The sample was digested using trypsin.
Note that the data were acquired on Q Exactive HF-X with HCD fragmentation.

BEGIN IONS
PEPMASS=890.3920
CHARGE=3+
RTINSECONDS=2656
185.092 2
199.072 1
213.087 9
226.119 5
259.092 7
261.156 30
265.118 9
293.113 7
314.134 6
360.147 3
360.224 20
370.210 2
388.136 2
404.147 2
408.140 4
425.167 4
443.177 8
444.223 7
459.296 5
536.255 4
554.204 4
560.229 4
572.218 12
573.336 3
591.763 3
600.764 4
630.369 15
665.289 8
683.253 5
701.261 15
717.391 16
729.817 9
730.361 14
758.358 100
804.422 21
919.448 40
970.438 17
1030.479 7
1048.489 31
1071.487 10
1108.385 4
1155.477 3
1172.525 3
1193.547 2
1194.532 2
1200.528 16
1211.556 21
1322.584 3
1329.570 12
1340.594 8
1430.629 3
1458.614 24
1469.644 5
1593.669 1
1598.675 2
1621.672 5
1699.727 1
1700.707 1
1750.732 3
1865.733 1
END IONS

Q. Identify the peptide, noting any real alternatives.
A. ASERWQPDTEEEYEDSSGNVVNK, probability 99%

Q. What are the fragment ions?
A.
185.092  int(PD-CO)
213.087  int(PD)
226.119  int(QP)
259.092  int(EE)
261.156  y2
265.118  int(EY-CO)
293.113  int(EY)
314.134  int(PDT)
360.224  y3
370.210  int(GNVV)
388.136  int(EEE)
408.140  int(YED)
443.177  int(PDTE)
444.223  b4
459.296  y4
572.218  int(PDTEE)
573.336  y5
591.763  b10-H2O(2+)
600.764  b10(2+)
665.289  b11(2+)
701.261  int(PDTEEE)
717.391  y7
729.817  b12(2+)
730.361  a6
758.358  b6
804.422  y8
919.448  y9
970.438  b8
1030.479  y10-H2O
1048.489  y10
1071.487  b9
1155.477  b20(2+)
1193.547  y11-H2O
1194.532  y11-NH3
1200.528  b10
1211.556  y11
1322.584  y12-H2O
1329.570  b11
1340.594  y12
1458.614  b12
1469.644  y13
1598.675  y14
1621.672  b13
1699.727  y15
1750.732  b14
1865.733  b15